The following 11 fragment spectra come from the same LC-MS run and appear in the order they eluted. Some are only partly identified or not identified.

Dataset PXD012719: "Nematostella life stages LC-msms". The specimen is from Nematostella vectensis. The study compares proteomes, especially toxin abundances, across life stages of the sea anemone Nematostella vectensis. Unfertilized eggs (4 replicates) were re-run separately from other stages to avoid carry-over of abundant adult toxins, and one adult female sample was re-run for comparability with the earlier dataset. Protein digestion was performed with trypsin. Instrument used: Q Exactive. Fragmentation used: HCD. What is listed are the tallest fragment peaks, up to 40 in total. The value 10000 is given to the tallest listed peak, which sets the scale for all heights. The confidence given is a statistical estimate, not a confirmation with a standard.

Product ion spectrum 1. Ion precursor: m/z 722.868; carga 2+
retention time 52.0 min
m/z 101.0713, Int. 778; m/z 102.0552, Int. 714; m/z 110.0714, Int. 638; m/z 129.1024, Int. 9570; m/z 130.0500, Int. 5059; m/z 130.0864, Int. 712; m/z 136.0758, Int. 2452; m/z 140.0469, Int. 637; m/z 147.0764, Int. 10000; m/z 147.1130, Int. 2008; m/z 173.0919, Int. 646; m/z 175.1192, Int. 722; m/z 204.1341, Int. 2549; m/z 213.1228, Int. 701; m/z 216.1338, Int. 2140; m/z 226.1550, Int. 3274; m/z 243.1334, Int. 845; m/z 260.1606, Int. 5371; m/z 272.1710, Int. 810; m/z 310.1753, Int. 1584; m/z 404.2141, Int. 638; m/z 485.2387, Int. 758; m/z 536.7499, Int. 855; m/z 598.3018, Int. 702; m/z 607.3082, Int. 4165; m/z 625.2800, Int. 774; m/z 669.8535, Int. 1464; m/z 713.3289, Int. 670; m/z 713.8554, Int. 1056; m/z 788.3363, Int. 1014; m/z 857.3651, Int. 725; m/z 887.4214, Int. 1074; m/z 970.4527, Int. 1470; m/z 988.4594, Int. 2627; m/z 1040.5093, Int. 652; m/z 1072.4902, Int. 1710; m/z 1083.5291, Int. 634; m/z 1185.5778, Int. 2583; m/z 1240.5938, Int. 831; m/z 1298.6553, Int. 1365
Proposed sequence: RIPEC[Carbamidomethyl]EALAAEGK selected as M+1
Reliability: 80%
Peak annotations: y(1)-H2O at 129.10, y(2) at 204.13, y(1) at 147.11, precursor-NH3++ at 713.86, b(11) at 1240.59, b(8)++ at 485.24, immonium E at 102.06, y(1)-NH3 at 130.09, b(9) at 1040.51, y(4) at 404.21

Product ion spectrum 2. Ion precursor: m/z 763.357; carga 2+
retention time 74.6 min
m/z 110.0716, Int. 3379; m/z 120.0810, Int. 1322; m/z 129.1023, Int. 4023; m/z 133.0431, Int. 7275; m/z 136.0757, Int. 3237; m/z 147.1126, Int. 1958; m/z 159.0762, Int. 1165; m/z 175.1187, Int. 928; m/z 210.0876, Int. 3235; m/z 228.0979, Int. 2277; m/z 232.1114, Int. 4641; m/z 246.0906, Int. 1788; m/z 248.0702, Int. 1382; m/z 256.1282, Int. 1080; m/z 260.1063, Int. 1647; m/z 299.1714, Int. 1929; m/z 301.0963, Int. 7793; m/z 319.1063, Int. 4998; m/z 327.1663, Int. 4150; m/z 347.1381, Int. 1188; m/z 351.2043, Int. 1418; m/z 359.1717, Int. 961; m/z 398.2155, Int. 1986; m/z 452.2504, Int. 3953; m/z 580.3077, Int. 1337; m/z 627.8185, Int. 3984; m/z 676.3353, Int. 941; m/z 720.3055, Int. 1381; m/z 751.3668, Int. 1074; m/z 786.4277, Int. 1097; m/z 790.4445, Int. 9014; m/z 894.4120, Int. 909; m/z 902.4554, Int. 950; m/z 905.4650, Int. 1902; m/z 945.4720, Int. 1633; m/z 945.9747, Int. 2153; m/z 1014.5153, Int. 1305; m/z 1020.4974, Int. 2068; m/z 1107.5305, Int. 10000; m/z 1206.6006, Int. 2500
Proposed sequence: ASC[Carbamidomethyl]VSDDPLQTGFK selected as M+1
Reliability: 99%
Peak annotations: y(10) at 1107.53, y(7) at 790.44, b(3)-H2O at 301.10, immonium C(cam) at 133.04, b(3) at 319.11, int. C[Carbamidomethyl]V-CO at 232.11, y(1)-H2O at 129.10, y(4) at 452.25, y(11) at 1206.60, y(9) at 1020.50, y(1) at 147.11, y(8) at 905.47, int. C[Carbamidomethyl]V at 260.11, y(3) at 351.20, int. SC[Carbamidomethyl] at 248.07, y(5) at 580.31, immonium F at 120.08, int. SC[Carbamidomethyl]V at 347.14, b(2) at 159.08

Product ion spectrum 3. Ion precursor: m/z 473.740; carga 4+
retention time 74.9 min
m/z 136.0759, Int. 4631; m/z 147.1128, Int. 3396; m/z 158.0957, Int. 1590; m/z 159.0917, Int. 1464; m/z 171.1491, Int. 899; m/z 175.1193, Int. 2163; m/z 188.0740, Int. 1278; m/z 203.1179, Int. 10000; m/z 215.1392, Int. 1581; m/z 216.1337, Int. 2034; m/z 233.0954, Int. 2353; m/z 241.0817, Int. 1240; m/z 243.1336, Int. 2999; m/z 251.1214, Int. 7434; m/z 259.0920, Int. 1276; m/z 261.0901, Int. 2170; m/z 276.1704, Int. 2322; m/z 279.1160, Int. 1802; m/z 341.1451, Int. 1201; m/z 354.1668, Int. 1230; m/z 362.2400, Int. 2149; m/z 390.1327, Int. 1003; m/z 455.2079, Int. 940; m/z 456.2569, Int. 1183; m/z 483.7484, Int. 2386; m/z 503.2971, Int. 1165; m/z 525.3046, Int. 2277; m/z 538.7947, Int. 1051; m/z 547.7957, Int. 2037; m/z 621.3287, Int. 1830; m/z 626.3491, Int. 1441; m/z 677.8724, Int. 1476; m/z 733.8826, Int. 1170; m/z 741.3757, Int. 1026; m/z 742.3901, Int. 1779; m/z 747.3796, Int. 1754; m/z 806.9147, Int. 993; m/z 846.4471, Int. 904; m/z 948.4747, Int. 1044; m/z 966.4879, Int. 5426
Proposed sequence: FMEELFKPQDTYSKK selected as M+1
Reliability: 99%
Peak annotations: a(2) at 251.12, y(8) at 966.49, immonium Y at 136.08, y(1) at 147.11, int. EL at 243.13, y(8)++ at 483.75, int. ME-CO at 233.10, int. FK at 276.17, y(4) at 525.30, int. ME at 261.09, y(3) at 362.24, y(9)++ at 547.80, int. SK at 216.13, y(10)++ at 621.33, b(2) at 279.12, y(12)++ at 742.39, int. EL-CO at 215.14, y(11)++ at 677.87, y(5) at 626.35, int. EE at 259.09, int. EE-H2O at 241.08, int. PQD at 341.15, y(12)-NH3++ at 733.88, y(9)-H2O++ at 538.79, y(8)-H2O at 948.47, y(6) at 741.38, int. MEE at 390.13, y(13)++ at 806.91

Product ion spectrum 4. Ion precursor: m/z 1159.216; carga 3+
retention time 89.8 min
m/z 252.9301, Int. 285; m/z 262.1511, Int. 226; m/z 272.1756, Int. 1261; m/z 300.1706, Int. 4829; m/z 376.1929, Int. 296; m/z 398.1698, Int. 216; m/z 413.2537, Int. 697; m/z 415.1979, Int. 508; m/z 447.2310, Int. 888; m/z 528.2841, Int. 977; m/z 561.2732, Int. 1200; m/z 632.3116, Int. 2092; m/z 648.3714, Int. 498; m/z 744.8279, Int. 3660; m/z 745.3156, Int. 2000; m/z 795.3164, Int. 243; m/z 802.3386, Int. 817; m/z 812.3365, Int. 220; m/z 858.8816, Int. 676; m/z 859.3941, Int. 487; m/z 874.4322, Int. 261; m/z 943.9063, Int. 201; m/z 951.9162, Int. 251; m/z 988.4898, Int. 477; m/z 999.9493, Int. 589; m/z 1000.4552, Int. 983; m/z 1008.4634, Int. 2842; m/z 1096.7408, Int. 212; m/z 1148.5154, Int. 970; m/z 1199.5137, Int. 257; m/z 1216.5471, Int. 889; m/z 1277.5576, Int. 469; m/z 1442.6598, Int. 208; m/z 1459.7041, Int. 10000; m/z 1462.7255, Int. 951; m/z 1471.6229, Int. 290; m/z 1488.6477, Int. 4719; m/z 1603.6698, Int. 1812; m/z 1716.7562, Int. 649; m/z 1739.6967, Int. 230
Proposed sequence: no reliable match

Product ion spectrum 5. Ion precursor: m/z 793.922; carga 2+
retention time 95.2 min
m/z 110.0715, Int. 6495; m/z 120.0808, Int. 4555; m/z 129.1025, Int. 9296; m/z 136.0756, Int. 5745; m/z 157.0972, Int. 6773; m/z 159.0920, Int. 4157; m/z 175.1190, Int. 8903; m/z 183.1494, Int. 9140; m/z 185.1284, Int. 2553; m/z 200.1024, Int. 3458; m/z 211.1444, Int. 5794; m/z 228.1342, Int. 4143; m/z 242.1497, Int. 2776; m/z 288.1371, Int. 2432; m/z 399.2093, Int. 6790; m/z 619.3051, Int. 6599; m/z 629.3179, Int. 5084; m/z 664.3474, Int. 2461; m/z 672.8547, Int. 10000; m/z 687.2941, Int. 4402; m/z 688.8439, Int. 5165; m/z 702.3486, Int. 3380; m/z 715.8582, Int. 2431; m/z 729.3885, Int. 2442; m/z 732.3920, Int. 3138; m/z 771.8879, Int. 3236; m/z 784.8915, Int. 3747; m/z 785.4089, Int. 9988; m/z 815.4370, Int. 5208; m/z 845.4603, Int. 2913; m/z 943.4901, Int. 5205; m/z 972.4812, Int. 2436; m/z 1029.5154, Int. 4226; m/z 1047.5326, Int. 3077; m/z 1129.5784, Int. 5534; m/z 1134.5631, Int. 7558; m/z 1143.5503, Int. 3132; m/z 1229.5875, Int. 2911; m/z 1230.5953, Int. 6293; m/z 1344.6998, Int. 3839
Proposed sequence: GALPLSSDLLGEQASK selected as M+1
Reliability: 90%
Peak annotations: y(13)++ at 672.85, y(1)-H2O at 129.10, y(11) at 1134.56, y(6) at 619.31, y(10)-H2O at 1029.52, y(13) at 1344.70, y(7) at 732.39, y(10) at 1047.53, b(3) at 242.15, y(14)++ at 729.39

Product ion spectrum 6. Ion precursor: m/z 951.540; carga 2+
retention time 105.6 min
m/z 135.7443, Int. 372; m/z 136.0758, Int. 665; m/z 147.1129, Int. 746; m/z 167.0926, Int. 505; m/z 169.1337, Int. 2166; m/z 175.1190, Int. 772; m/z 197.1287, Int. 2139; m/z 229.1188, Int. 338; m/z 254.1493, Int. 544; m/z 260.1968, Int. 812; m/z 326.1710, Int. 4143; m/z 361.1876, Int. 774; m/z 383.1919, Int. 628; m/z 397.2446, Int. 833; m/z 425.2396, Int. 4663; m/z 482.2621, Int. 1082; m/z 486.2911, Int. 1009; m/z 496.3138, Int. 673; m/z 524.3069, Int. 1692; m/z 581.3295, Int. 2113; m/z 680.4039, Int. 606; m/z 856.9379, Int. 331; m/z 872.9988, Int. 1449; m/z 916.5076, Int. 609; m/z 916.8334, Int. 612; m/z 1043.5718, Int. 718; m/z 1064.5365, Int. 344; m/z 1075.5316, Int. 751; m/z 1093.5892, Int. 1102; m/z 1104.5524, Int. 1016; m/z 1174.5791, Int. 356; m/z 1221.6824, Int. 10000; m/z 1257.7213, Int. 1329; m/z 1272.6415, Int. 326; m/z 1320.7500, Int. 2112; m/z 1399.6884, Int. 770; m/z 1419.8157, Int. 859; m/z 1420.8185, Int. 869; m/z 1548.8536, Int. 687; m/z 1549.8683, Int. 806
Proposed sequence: GVPVEVVPFAYRPVMLK selected as M+1
Reliability: 99%
Peak annotations: y(10) at 1221.68, int. VPVE at 425.24, int. PVE at 326.17, int. VP-CO at 169.13, int. VP at 197.13, b(6) at 581.33, y(11) at 1320.75, int. PVEVV at 524.31, y(15)++ at 873.00, b(5) at 482.26, y(12) 13C at 1420.82, y(12) at 1419.82, y(2) at 260.20, y(13) 13C at 1549.87, y(1) at 147.11, y(13) at 1548.85, immonium Y at 136.08, b(7) at 680.40, b(3) at 254.15, int. VE at 229.12

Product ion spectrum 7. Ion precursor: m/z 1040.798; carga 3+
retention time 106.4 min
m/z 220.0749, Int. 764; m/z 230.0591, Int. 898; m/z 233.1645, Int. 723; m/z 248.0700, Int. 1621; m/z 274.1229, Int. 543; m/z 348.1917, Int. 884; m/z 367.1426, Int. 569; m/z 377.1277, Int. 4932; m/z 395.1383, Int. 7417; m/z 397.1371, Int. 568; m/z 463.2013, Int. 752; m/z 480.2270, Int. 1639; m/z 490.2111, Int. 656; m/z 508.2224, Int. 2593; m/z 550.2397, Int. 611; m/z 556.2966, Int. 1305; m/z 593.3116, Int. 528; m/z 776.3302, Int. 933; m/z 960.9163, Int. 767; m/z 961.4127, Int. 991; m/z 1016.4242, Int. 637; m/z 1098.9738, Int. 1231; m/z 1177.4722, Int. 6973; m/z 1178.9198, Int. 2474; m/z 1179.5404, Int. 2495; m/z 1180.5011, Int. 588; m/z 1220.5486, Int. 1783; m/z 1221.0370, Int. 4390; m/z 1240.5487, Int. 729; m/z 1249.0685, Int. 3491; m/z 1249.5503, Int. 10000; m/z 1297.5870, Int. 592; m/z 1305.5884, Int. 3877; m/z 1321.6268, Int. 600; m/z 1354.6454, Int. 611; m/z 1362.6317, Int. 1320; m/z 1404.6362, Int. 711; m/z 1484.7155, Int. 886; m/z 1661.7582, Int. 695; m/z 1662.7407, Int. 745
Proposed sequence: C[Carbamidomethyl]SFILGPFFQ[Deamidated]GSDQEVKPGSC[Carbamidomethyl]PEC[Carbamidomethyl]QSR selected as M+2
Reliability: 55%
Lower-ranked matches: C[Carbamidomethyl]SFILGPFFQGSDQ[Deamidated]EVKPGSC[Carbamidomethyl]PEC[Carbamidomethyl]QSR selected as M+2 (35%)
Peak annotations under the best match: y(22)++ at 1249.55, b(3) at 395.14, y(10) at 1177.47, b(3)-H2O at 377.13, y(21)++ at 1221.04, y(11) at 1305.59, b(4) at 508.22, b(22)++ at 1220.55, a(4) at 480.23, b(2) at 248.07, y(24)++ at 1362.63, y(19)++ at 1098.97, y(17)++ 13C at 961.41, y(6) at 776.33, b(2)-H2O at 230.06, int. SFI at 348.19, y(17)++ at 960.92, a(2) at 220.07, y(22)-H2O++ at 1240.55, y(12) at 1404.64, y(14) at 1661.76, b(4)-H2O at 490.21, y(18)-H2O++ at 1016.42, y(4) at 550.24, y(23)-NH3++ at 1297.59, a(3) at 367.14

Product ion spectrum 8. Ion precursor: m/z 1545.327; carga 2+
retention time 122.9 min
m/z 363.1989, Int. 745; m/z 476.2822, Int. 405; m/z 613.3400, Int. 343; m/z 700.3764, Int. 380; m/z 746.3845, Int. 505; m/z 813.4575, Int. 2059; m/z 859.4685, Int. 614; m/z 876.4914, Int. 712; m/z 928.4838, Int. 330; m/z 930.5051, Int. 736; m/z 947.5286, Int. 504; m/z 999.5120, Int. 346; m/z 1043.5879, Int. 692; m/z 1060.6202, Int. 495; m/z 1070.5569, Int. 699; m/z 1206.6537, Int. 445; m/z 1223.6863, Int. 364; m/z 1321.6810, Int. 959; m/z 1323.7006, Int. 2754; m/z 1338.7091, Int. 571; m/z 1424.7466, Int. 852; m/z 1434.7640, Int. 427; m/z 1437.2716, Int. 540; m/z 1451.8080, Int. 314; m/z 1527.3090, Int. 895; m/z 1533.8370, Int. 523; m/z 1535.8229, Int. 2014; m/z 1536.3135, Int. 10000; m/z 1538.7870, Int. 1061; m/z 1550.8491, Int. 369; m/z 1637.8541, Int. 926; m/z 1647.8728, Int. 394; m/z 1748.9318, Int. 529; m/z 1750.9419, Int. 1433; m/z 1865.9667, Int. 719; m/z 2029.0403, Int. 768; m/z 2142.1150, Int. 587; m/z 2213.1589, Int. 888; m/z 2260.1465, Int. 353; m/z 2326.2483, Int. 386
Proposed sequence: QSPLISHLALYDIVNTPGVAADLSHISTR selected as M+1
Reliability: 99%
Peak annotations: precursor-NH3++ at 1536.31, y(13) at 1323.70, y(7) at 813.46, precursor-H2O++ at 1535.82, y(17) at 1750.94, y(15) at 1538.79, b(12)-NH3 at 1321.68, y(16) at 1637.85, y(21) at 2213.16, y(14) at 1424.75, y(19) at 2029.04, y(3) at 363.20, b(9)-NH3 at 930.51, y(18) at 1865.97, b(8) at 876.49, y(10) at 1070.56, b(10)-NH3 at 1043.59, b(8)-NH3 at 859.47, y(20) at 2142.12, b(12) at 1338.71, y(27)++ at 1437.27, b(16)-NH3 at 1748.93, b(14)-NH3 at 1533.84, b(7)-NH3 at 746.38, b(9) at 947.53, b(10) at 1060.62, b(11)-NH3 at 1206.65, b(13)-NH3 at 1434.76, y(4) at 476.28, b(15)-NH3 at 1647.87, y(22) at 2326.25, y(6) at 700.38, b(14) at 1550.85, b(11) at 1223.69, y(9) at 999.51, y(5) at 613.34, y(8) at 928.48

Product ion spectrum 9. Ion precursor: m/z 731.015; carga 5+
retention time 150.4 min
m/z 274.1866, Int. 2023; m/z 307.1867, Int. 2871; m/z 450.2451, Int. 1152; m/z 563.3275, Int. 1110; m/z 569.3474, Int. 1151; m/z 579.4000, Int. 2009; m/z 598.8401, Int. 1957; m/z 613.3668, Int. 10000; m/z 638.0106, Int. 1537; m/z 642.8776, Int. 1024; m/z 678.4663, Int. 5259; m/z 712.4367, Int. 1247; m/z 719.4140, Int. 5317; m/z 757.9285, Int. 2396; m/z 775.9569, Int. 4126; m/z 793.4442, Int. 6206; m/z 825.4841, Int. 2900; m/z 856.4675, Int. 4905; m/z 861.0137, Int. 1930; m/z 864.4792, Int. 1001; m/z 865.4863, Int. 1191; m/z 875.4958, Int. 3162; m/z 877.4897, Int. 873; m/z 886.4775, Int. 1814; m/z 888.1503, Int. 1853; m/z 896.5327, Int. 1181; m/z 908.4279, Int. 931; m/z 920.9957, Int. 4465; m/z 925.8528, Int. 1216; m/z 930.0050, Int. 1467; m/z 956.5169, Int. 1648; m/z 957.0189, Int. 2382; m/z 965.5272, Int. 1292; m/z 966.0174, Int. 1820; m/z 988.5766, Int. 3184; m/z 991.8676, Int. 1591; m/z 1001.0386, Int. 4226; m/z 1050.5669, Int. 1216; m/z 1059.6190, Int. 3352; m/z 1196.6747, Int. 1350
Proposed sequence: RPLLVVPPGAHFTEAWSAAVLGALHALYVPIEVR selected as M+1
Reliability: 99%
Peak annotations: y(5) at 613.37, b(15)++ at 793.44, y(13)++ at 719.41, b(6) at 678.47, b(17)-H2O++ at 921.00, b(19)++ at 1001.04, y(14)++ at 775.96, y(9) at 1059.62, y(8) at 988.58, y(7) at 875.50, y(15)++ at 825.48, y(5)++ at 307.19, b(14)++ at 757.93, b(18)-NH3++ at 957.02, y(2) at 274.19, b(5) at 579.40, y(10)++ at 598.84, y(16)++ at 861.01, b(26)+++ at 888.15, b(16)++ at 886.48, b(18)-H2O++ at 956.52, b(17)++ at 930.01, y(10) at 1196.67, b(18)++ at 965.53, y(6) at 712.44, b(27)+++ at 925.85, b(20)++ at 1050.57, y(17)++ at 896.53, b(11)++ at 569.35, b(12)++ at 642.88, b(25)+++ at 864.48, b(16)-H2O++ at 877.49

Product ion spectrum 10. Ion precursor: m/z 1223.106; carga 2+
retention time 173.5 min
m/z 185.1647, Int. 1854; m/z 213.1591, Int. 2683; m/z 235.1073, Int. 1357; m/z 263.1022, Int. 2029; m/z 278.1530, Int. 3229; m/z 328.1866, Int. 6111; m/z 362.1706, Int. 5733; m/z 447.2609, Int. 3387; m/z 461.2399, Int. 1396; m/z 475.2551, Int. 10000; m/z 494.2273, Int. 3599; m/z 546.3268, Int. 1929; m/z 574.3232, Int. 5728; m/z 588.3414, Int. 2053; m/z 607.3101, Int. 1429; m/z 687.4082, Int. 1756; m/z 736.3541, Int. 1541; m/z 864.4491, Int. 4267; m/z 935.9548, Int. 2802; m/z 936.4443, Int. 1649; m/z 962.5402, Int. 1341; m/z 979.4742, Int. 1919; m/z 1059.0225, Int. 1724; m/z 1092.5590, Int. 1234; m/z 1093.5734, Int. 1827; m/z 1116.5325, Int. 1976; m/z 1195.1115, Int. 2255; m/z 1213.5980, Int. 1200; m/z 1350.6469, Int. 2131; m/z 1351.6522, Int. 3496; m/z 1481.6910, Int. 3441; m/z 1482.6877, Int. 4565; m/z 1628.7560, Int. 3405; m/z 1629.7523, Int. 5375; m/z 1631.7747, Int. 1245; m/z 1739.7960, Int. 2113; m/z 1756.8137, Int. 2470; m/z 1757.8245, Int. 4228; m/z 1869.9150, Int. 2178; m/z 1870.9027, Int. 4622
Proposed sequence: LVDFVIQFMEEIDKEISEMK selected as M+2
Reliability: 80%
Lower-ranked matches: LVDFVIQ[Deamidated]FMEEIDKEISEMK selected as M+1 (20%)
The 1 Da shift has two readings: isotope or deamidation.
Peak annotations under the best match: b(4) at 475.26, b(3) at 328.19, int. VDF at 362.17, b(5) at 574.32, y(13) 13C at 1629.75, y(12) 13C at 1482.69, y(7) at 864.45, y(14) 13C at 1757.82, y(4) at 494.23, b(11) at 1351.65, y(12) at 1481.69, y(13) at 1628.76, a(4) at 447.26, y(2) at 278.15, b(2) at 213.16, y(14) at 1756.81, y(11) at 1350.65, y(14)-NH3 at 1739.80, int. DF at 263.10, a(5) at 546.33, y(8) at 979.47, a(2) at 185.16, b(9) at 1093.57, b(6) at 687.41, y(6) at 736.35, y(5) at 607.31, int. VDFV at 461.24, int. DF-CO at 235.11, b(8) at 962.54, y(9) at 1092.56, precursor-NH3++ at 1213.60

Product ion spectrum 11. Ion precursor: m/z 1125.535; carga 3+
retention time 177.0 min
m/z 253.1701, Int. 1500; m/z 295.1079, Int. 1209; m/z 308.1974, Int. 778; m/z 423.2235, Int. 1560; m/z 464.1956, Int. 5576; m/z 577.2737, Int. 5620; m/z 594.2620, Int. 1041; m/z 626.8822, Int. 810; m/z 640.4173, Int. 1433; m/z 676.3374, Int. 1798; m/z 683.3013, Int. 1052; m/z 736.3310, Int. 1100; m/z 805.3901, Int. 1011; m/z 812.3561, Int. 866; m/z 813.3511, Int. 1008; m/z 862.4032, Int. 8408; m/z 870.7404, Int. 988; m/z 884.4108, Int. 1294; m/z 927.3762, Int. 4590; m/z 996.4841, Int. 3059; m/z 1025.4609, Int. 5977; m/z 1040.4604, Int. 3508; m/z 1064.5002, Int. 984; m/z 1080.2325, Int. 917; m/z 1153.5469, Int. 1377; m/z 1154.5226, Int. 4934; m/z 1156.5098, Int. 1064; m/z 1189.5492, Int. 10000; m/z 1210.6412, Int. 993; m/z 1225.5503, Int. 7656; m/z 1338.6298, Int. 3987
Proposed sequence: YMEAVAAFLPPIDEMEDIIAEYGEVLC[Carbamidomethyl]ER selected as M+1
Reliability: 90%
Peak annotations: y(20)++ at 1189.55, y(7) at 862.40, y(10) at 1225.55, y(8) at 1025.46, y(4) at 577.27, y(3) at 464.20, y(9) at 1154.52, y(11) at 1338.63, b(9) at 996.48, y(5) at 676.34, int. PPID at 423.22, b(2) at 295.11, b(7) at 736.33, int. PPIDEM at 683.30, b(5) at 594.26, y(6) at 805.39, int. LPP at 308.20